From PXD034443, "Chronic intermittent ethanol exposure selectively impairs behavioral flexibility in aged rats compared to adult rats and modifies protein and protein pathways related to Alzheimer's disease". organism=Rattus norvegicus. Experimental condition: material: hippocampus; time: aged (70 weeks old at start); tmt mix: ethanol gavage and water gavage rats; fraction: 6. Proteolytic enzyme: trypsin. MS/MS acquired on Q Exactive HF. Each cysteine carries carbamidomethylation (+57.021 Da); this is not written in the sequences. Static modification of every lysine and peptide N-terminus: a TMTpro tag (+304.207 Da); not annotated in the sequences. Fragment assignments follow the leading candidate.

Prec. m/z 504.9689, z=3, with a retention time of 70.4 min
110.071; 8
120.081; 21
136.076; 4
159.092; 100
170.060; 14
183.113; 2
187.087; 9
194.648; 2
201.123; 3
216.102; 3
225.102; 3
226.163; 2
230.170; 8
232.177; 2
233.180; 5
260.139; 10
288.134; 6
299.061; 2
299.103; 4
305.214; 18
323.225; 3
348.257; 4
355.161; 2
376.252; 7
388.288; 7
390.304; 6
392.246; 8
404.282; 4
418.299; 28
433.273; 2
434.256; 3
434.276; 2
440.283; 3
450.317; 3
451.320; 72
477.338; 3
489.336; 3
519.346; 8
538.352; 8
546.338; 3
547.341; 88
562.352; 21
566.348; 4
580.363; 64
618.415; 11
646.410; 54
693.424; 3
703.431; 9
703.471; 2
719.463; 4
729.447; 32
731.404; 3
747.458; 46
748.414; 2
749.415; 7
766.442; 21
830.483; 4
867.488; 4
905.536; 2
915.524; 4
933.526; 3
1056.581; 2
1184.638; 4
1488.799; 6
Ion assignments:
y1 451.320
y1^2 226.163
y2 580.363
y3 766.442
y4 867.488
b1 418.299
b2 547.341
b3 646.410
b4 747.458
y2-H2O 562.352
y3-NH3 749.415
b4-H2O 729.447
b5-H2O 915.524
a1 390.304
a2 519.346
a3 618.415
a4 719.463
int(VT-H2O) 183.113
int(VT) 201.123
int(TW-CO) 260.139
int(TW) 288.134
imm. W 159.092
whole tag 305.214
Peptide call: LEVTWEK
Probability: 99%
Mods: only the fixed ones
Cleavages seen: 6 of 6
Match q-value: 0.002
Order not shown by the fragments: none